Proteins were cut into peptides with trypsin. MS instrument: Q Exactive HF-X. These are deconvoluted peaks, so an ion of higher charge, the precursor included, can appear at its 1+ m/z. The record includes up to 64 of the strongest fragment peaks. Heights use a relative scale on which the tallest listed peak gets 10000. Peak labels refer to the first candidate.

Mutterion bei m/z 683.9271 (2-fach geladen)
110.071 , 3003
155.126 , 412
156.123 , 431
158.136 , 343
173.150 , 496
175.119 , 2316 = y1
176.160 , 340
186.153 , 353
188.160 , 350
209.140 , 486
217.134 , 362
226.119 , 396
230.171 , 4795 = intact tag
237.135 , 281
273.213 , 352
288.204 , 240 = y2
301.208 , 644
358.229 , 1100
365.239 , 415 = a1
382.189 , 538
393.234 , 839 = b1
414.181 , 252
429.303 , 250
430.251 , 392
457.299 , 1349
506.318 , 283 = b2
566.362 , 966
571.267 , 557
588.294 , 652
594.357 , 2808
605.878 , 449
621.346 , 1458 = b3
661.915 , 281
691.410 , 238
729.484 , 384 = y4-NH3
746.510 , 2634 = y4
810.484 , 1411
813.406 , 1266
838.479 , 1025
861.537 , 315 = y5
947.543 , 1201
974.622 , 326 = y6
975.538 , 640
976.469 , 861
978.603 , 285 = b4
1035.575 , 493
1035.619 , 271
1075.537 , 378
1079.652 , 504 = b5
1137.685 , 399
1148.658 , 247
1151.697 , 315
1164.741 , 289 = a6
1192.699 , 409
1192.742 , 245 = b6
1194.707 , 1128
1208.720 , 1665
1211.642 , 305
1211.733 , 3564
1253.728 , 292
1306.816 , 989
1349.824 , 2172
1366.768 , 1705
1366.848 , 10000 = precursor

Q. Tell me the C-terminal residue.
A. Arginine, written R.

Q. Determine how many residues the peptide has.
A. It contains 7 residues.

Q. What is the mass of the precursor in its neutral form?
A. 1365.840 Da, i.e. (m/z − 1.00728) × 2.

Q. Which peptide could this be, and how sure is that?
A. {"[+229.1629]-YIDK[+229.1629]TIR": "firm"}

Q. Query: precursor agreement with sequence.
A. Theory gives m/z 683.9266; the error is then +0.8 ppm.

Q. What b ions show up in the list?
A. b1, b2, b3, b4, b5 and b6.